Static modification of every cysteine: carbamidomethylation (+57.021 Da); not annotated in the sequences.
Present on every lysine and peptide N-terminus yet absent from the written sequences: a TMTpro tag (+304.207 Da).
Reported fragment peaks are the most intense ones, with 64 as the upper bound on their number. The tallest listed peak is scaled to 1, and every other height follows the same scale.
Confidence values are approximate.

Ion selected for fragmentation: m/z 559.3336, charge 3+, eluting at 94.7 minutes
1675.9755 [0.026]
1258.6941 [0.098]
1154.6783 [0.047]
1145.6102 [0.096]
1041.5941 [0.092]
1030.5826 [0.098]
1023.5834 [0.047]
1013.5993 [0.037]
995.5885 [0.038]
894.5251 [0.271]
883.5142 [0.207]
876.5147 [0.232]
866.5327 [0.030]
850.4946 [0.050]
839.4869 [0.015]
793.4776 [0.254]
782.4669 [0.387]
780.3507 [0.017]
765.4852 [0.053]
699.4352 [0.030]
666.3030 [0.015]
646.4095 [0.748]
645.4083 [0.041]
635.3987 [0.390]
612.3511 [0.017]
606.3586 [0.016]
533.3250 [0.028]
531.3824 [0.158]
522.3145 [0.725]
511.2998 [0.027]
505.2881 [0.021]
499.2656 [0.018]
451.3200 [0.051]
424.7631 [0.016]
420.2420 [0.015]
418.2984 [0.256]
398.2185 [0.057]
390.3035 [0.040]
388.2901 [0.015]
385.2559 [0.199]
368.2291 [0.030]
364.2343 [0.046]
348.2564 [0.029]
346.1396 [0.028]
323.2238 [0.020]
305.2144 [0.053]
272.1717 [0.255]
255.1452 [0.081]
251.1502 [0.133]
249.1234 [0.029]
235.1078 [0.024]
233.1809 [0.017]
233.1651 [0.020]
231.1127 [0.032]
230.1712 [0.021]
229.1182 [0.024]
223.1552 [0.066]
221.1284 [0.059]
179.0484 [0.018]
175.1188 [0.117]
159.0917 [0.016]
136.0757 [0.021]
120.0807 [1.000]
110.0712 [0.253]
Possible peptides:
1. LLDFTFLHLPR (prob. 0.99)
Modifications: only the fixed ones
Elemental formula: C75[13C]7H127N17[15N]2O18
Error: +0.5 ppm
Intensity explained: 92%
Backbone bonds with an ion: 10 of 10
Protein match: Leucine-rich repeat-containing protein 24 (Lrrc24, A0JPN8)
Location: 145-155
Protein's organism: Rattus norvegicus
Peak labels: 110.0712: H immonium, 120.0807: F immonium, 175.1188: y1, 221.1284: int. FT-CO, 223.1552: int. LH-CO, 229.1182: int. LD, 231.1127: int. FT-H2O, 249.1234: int. FT, 251.1502: int. LH, 255.1452: y2-NH3, 272.1717: y2, 305.2144: intact tag, 364.2343: int. LHL, 368.2291: y3-NH3, 385.2559: y3, 390.3035: a1, 398.2185: int. FLH, 418.2984: b1, 499.2656: int. TFLH, 505.2881: y4-NH3, 511.2998: int. FLHL, 522.3145: y4, 531.3824: b2, 635.3987: y5, 646.4095: b3, 765.4852: a4, 782.4669: y6, 793.4776: b4, 866.5327: a5, 876.5147: b5-H2O, 883.5142: y7, 894.5251: b5, 1013.5993: a6, 1023.5834: b6-H2O, 1030.5826: y8, 1041.5941: b6, 1145.6102: y9, 1154.6783: b7, 1258.6941: y10, 1675.9755: prec

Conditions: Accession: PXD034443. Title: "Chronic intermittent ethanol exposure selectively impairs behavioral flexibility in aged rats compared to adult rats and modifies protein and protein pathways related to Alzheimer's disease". The sample originates from Rattus norvegicus. Sample details: material: hippocampus; time: aged (70 weeks old at start); tmt mix: ethanol gavage and water gavage rats; fraction: 2. The protease used was trypsin. Mass spectrometer: Q Exactive HF.